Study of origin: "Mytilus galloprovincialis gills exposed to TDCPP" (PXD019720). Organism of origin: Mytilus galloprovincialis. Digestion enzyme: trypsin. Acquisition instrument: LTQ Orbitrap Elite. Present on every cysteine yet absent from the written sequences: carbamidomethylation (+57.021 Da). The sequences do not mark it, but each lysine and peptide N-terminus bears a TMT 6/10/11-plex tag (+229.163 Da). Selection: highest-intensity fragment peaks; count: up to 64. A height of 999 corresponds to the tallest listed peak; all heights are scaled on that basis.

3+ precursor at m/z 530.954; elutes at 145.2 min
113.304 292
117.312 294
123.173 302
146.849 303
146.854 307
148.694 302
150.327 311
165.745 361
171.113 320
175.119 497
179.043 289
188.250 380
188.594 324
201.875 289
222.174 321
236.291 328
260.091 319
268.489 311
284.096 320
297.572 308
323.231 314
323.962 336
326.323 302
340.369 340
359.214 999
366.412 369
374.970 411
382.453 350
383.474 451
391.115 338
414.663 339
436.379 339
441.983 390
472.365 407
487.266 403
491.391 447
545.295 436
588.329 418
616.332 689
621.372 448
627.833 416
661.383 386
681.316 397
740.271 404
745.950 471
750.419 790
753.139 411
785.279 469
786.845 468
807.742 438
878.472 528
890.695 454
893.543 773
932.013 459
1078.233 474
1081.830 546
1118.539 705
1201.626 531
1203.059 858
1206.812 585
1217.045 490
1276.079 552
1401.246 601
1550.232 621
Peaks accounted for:
* 359.21 = b1
* 750.42 = y6
* 616.33 = b3
* 878.47 = y8
* 175.12 = y1
* 621.37 = y5
* 545.30 = b2
* 588.33 = a3
Top candidate: EWAPGAEGLYLR (confidence 0.99)
Mods: only the fixed ones | Monoisotopic mass: 1589.8405 Da | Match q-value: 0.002 | Species: Mytilus galloprovincialis | Order not shown by the fragments: G5-A6, G8-L11